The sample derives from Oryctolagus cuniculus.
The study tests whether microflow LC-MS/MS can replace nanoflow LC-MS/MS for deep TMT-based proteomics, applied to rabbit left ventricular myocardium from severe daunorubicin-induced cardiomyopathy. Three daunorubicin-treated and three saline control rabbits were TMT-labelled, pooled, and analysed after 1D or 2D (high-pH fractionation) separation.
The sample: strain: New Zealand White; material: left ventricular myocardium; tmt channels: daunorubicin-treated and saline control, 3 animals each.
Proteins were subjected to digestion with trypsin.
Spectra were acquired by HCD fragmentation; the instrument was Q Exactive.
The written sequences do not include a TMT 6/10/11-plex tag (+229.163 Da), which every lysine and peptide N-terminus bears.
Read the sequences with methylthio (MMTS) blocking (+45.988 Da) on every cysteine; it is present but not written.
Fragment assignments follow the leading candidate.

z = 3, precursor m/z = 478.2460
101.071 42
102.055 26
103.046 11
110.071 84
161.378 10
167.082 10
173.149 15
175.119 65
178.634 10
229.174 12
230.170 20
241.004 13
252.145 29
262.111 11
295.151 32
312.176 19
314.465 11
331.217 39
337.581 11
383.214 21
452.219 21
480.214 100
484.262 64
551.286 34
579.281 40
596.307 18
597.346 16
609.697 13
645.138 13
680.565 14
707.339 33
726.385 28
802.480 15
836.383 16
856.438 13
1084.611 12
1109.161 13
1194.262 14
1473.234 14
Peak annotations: 175.119: y1, 312.176: y2, 383.214: y3, 484.262: y4, 597.346: y5, 726.385: y6, 331.217: b1, 480.214: b2, 579.281: b3, 707.339: b4, 836.383: b5, 295.151: y2-NH3, 452.219: a2, 551.286: a3, 101.071: immonium Q, 102.055: immonium E, 110.071: immonium H, 230.170: intact tag
Proposed peptides:
* TCVQEITAHR [confident]
Formula: C56[13C]4H102N17[15N]O18S2
Calculated monoisotopic mass: 1431.7165 Da
Share of listed intensity explained: 71%
Neutral mass: 1431.716 Da
Order not shown by the fragments: none